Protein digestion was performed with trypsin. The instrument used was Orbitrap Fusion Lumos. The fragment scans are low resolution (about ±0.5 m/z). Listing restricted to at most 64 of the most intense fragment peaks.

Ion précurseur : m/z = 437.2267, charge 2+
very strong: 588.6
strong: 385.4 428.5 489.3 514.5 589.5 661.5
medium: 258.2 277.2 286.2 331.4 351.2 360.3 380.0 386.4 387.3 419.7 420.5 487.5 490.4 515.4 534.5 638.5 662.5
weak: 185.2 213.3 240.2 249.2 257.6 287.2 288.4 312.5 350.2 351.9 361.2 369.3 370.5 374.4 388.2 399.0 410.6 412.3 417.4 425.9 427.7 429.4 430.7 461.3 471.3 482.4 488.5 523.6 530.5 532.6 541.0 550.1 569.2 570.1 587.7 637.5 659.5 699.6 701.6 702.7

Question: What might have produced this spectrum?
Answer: DPFEPLR
Match confidence: 99%
Other contenders: none

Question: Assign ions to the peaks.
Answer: 385.4 [y3]; 514.5 [y4]; 661.5 [y5]; 331.4 [y5^2]; 380.0 [y6^2]; 213.3 [b2]; 360.3 [b3]; 489.3 [b4]; 185.2 [a2]; 461.3 [a4]; 428.5 [precursor-18^2]; 361.2 [b3 isotope]; 386.4 [y3 isotope]; 490.4 [b4 isotope]; 515.4 [y4 isotope]; 662.5 [y5 isotope]

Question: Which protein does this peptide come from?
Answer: Peptidase M16C associated domain-containing protein (SELMODRAFT_419272, D8S8E0), residues 480 to 486 (not unique: other genes encoding it, 1).